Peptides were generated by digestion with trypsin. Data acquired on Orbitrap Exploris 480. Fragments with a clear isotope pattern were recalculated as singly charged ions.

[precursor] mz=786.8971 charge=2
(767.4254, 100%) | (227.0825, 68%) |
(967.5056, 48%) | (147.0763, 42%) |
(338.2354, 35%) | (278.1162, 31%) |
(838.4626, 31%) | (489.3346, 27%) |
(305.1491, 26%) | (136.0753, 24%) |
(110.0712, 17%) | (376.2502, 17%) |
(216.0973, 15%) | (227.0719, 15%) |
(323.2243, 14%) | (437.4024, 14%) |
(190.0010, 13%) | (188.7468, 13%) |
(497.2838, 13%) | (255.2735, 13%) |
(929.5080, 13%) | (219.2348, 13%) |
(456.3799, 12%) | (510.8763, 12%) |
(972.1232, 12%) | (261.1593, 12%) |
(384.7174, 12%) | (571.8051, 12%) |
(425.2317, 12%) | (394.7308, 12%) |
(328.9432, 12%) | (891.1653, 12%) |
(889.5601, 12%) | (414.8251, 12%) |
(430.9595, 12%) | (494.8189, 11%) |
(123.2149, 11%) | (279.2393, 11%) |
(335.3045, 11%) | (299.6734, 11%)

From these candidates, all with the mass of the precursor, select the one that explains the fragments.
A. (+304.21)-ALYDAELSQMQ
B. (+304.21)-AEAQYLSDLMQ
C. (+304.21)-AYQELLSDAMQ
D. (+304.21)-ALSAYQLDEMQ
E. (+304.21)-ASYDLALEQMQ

A, i.e. (+304.21)-ALYDAELSQMQ. b and y ions that find a matching peak: 7 for A, 3 for B, 3 for C, 4 for D and 3 for E.

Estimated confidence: 0.99
Matched peaks: imm Y (136.0753), y1+ (147.0763), y2+ (278.1162), b1+ (376.2502), b2+ (489.3346), b4+ (767.4254), b5+ (838.4626), b6+ (967.5056)